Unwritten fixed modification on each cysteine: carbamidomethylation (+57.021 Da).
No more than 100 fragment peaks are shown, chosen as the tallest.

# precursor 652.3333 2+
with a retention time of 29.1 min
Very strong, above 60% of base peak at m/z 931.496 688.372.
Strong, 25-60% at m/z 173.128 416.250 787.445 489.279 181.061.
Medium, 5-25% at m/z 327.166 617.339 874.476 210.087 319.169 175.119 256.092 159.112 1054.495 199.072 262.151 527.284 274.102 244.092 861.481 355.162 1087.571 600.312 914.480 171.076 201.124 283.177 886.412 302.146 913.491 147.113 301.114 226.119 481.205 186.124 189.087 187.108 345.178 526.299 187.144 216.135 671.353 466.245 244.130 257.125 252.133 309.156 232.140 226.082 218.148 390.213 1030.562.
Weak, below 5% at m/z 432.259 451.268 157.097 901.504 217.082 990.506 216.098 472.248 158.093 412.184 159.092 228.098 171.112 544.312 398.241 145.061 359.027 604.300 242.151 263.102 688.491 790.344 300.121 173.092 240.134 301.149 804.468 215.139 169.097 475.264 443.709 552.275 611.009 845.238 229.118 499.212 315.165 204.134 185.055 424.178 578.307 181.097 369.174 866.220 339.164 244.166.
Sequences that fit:
#1 ESGVGSVAQGLSGR | confident
Modified residues: none
Calculated monoisotopic mass: 1302.6528 Da
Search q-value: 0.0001
Protein match: Ubiquitin-like domain-containing protein (MMYC01_201387, A0A175WE98)
Protein positions: 189-202
Order not fixed by the main ion series: E1-S2
Peak identities: 175.119 (y1); 232.140 (y2); 319.169 (y3); 432.259 (y4); 489.279 (y5); 617.339 (y6); 688.372 (y7); 787.445 (y8); 874.476 (y9); 931.496 (y10); 466.245 (y10^2); 1030.562 (y11); 1087.571 (y12); 217.082 (b2); 274.102 (b3); 158.093 (y1-NH3); 302.146 (y3-NH3); 472.248 (y5-NH3); 600.312 (y6-NH3); 671.353 (y7-NH3); 913.491 (y10-H2O); 914.480 (y10-NH3); 199.072 (b2-H2O); 256.092 (b3-H2O); 355.162 (b4-H2O); 412.184 (b5-H2O); 499.212 (b6-H2O); 189.087 (a2); 145.061 (int(SG)); 157.097 (int(GV)); 159.112 (int(SV-CO)); 169.097 (int(SV-H2O)); 171.112 (int(VA)); 173.128 (int(LS-CO)); 187.108 (int(SV)); 201.124 (int(LS)); 226.119 (int(SGV-H2O)); 244.130 (int(SGV)); 257.125 (int(AQG)); 301.149 (int(SGVG)); 315.165 (int(GSVA))

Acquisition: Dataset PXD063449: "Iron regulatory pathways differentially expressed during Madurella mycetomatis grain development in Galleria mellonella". The analysed material came from Madurella mycetomatis. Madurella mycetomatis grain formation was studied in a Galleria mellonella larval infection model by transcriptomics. Recorded for this sample: strain: MM55; material: mycelia; treatment: iron limitation; time: 7 days; medium: iron-deplete yeast nitrogen base with glucose and glutamine, pH 6.5; extract: SDS lysate, FASP tryptic digest. Peptides were produced with trypsin as the protease. The instrument in this experiment was Q Exactive; ions were fragmented by HCD.